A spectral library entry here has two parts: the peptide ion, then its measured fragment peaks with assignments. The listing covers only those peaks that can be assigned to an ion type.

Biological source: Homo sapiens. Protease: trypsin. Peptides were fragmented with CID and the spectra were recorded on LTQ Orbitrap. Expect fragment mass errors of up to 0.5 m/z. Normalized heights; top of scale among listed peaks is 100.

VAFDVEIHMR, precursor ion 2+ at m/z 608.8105
175.11;2% (y1)
306.22;20% (y2)
318.34;3% (b3)
405.28;3% (a4)
433.24;27% (b4)
434.26;5% (b4 M+1)
443.26;45% (y3)
444.26;10% (y3 M+1)
504.30;6% (a5)
514.30;5% (b5-H2O)
523.94;100% (y8^2)
532.22;10% (b5)
533.26;3% (b5 M+1)
556.31;35% (y4)
557.31;10% (y4 M+1)
559.47;27% (y9^2)
643.39;2% (b6-H2O)
661.30;12% (b6)
662.31;4% (b6 M+1)
685.39;67% (y5)
686.37;23% (y5 M+1)
774.45;11% (b7)
775.43;4% (b7 M+1)
784.49;32% (y6)
785.45;14% (y6 M+1)
899.46;29% (y7)
900.50;15% (y7 M+1)
911.50;15% (b8)
912.47;6% (b8 M+1)
1042.52;7% (b9)
1043.51;4% (b9 M+1)
1046.55;22% (y8)
1047.53;14% (y8 M+1)
Confidence: 99%